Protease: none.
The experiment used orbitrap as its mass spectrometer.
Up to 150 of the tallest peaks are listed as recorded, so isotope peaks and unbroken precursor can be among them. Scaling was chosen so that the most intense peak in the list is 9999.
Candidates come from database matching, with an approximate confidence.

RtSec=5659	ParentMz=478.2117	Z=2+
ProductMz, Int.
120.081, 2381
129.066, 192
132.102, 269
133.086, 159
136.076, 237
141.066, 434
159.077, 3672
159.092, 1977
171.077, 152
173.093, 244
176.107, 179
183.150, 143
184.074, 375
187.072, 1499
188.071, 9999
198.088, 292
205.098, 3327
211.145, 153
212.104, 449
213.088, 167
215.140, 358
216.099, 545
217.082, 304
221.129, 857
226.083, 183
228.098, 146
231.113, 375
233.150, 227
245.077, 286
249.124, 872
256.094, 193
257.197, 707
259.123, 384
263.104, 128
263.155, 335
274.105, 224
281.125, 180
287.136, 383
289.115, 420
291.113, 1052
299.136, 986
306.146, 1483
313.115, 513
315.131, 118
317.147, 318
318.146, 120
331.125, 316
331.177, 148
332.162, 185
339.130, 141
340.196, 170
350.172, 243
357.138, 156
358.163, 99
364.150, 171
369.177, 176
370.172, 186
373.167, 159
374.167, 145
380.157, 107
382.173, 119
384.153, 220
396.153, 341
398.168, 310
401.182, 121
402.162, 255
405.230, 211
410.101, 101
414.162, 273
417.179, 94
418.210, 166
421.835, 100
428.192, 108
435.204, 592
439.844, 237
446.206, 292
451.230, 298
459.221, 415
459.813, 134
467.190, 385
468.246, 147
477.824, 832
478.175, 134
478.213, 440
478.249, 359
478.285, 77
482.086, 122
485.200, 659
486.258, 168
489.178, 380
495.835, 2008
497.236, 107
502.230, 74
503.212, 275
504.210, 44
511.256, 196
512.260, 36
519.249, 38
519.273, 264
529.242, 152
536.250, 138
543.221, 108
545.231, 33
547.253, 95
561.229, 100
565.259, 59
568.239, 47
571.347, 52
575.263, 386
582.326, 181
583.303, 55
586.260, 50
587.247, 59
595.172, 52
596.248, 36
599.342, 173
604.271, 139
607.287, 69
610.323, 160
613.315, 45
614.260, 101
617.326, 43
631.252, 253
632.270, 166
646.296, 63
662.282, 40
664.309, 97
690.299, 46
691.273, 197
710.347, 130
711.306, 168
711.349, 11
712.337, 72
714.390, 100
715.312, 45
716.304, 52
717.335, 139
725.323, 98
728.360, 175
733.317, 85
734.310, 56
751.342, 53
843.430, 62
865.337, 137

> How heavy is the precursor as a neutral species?
Taking the proton mass 1.00728 off the m/z and then multiplying by 2 gives 954.409 Da.

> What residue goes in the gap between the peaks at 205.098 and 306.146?
The distance between the peaks is 101.048, which fits the residue mass of threonine (T), 101.048.

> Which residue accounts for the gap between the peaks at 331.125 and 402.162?
Here the gap is 71.037, a match for alanine (A) with its residue mass of 71.037.

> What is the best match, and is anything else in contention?
DASGATFTW
Chance of being right: 0.99

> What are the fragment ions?
y1	205.098
y2	306.146
b2	187.072
b3	274.105
b4	331.125
b5	402.162
b6	503.212
y3-H2O	435.204
y4-H2O	536.250
y5-H2O	607.287
y6-H2O	664.309
b3-H2O	256.094
b4-H2O	313.115
b5-H2O	384.153
b6-H2O	485.200
b7-H2O	632.270
b8-H2O	733.317
a2	159.077
a5	374.167
precursor²⁺	478.213
int ASG-H2O	198.088
int ASG	216.099
int ASGA	287.136
int SGAT	317.147
int TFT-H2O	332.162
int TFT	350.172
imm. F	120.081
imm. W	159.092

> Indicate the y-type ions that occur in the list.
y1 and y2.

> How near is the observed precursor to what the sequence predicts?
Error in ppm: +0.6 (calculated m/z 478.2114).

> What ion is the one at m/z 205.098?
m/z 205.098 = y1; the last residue (W), charge 1+.

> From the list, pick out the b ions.
b2, b3, b4, b5 and b6.